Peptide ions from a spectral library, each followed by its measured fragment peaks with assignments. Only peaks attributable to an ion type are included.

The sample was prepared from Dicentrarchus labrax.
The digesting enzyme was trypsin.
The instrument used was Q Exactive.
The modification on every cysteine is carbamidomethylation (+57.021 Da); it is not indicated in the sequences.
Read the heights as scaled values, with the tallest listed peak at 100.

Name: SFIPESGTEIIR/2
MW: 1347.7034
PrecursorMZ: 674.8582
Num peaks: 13
102.06 5 imm(E)
120.08 24 imm(F)
175.12 19 y1
207.11 56 a2
235.11 64 b2
288.20 6 y2
314.13 4 int. PES
492.26 8 y9-H2O²⁺
501.27 45 y9²⁺
688.40 8 y6
775.43 56 y7
904.47 18 y8
1001.52 100 y9
Conf.: 99%